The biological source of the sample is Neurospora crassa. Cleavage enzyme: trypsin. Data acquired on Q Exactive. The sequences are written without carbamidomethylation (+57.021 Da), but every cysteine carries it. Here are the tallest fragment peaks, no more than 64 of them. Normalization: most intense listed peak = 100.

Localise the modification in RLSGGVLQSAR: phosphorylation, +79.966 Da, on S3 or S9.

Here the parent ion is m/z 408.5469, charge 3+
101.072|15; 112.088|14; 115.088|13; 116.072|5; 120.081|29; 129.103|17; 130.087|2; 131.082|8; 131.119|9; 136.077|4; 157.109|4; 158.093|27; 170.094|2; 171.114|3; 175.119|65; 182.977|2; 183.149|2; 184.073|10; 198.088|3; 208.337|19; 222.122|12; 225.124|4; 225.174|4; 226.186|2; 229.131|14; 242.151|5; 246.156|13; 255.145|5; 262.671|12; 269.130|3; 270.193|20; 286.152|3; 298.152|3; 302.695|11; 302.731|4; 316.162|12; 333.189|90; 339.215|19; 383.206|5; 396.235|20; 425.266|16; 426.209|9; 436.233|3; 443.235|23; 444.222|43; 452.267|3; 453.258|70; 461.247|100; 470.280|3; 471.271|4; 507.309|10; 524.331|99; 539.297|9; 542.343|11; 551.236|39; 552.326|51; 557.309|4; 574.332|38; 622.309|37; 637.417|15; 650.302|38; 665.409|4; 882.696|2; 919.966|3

Modified at S3: RLS[Phospho]GGVLQSAR. On the basis of y3 at 333.189, y4 at 461.247 and b5 at 551.236, the site that fits is S3, not S9.

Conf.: 0.99
Identified fragments: 101.072 Imm-Q, 112.088 Imm-R-NH3, 157.109 y1-H2O, 158.093 y1-NH3, 175.119 y1, 222.122 y4-H2O 2+, 229.131 y2-NH3, 242.151 LQ internal, 246.156 y2, 270.193 b2, 316.162 y3-NH3, 333.189 y3, 339.215 b3-H3PO4, 396.235 b4-H3PO4, 443.235 y4-H2O, 444.222 y4-NH3, 453.258 b5-H3PO4, 461.247 y4, 551.236 b5, 552.326 b6-H3PO4, 557.309 y5-NH3, 574.332 y5, 622.309 a6, 650.302 b6, 665.409 b7-H3PO4